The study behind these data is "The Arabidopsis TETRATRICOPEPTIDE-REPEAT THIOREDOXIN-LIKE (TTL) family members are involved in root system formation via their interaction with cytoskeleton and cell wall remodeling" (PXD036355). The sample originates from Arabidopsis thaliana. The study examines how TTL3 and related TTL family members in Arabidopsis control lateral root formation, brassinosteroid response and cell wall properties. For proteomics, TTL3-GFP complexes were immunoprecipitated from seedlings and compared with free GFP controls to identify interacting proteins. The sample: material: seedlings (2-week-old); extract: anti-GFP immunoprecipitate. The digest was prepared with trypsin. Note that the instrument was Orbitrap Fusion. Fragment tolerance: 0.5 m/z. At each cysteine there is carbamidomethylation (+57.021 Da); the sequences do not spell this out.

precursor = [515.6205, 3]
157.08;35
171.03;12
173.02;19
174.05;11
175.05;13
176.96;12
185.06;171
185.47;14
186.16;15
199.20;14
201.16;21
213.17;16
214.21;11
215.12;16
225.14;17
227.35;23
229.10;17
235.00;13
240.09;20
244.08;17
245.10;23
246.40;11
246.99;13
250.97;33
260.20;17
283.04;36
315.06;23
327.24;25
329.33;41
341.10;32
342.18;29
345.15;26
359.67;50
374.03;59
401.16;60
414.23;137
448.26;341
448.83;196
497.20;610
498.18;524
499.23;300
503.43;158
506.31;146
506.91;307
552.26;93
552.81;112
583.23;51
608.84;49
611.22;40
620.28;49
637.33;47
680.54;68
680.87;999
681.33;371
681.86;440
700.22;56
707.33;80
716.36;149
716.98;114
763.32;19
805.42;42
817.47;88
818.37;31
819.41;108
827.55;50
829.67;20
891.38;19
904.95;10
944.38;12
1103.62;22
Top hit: LASGIFEPFVSHLK [almost certain]
Calculated mass: 1543.8399 Da | Explained intensity: 29% | Bond coverage: 7 of 13 | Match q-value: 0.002 | Measured neutral mass: 1543.840 Da | Residues the ladder does not order: F6-E7, P8-F9, V10-K14
Fragment assignments:
157.08,a2
185.06,b2
329.33,b4
359.67,b7++
414.23,y7++ or a5
552.26,y9++
583.23,y5
608.84,y10++
637.33,y11++
680.87,y12++
707.33,y13-H2O++
716.36,y13++
827.55,y7
1103.62,y9